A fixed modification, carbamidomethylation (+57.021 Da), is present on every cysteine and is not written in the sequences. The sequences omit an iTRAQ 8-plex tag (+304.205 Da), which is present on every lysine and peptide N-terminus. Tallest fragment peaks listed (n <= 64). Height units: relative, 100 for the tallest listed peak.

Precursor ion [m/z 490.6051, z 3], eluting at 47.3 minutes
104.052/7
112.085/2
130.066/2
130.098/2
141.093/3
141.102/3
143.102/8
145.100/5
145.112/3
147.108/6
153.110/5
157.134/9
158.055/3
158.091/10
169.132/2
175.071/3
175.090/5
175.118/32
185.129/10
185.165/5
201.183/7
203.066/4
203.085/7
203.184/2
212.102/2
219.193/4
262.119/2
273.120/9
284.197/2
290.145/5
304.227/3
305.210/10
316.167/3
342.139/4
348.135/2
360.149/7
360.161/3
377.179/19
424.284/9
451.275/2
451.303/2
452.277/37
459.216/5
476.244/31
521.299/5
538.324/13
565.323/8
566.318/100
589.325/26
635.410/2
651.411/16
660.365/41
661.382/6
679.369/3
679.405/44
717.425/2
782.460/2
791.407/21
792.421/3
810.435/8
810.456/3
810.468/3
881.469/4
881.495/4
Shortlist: {"FNLMAIVSDR": 0.99}
Modifications: only the fixed ones
Formula: C58[13C]7H108N17[15N]O18S
Matched intensity: 79%
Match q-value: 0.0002
From protein: Ubiquitin carboxyl-terminal hydrolase isozyme L5 (Uchl5, Q9WUP7)
Protein's organism: Mus musculus
Precursor neutral mass: 1468.793 Da
Order not fixed by the main ion series: none
Peak annotations:
175.12 y1
290.15 y2
377.18 y3
476.24 y4
589.33 y5
660.37 y6
791.41 y7
452.28 b1
566.32 b2
679.41 b3
810.46 b4
881.50 b5
158.09 y1-NH3
273.12 y2-NH3
360.15 y3-NH3
459.22 y4-NH3
424.28 a1
538.32 a2
651.41 a3
157.13 int AI-CO
175.07 int SD-CO
175.09 int MA-CO
185.13 int AI
203.07 int SD
203.09 int MA
284.20 int AIV
316.17 int LMA
104.05 imm. M
305.21 intact tag

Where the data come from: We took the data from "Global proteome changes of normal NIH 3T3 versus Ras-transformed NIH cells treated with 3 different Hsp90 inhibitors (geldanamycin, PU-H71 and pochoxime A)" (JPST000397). Sample organism: Mus musculus. Conditions of this sample: material: cultured fibroblast cells; time: 24 h treatment; medium: DMEM with 10% fetal bovine serum; mixed in run: normal NIH-3T3 and Ras-transformed NIH-3T3 cells treated with vehicle (DMSO), geldanamycin, PU-H71 or pochoxime A. For digestion, trypsin was used. Spectrometer: TripleTOF 5600.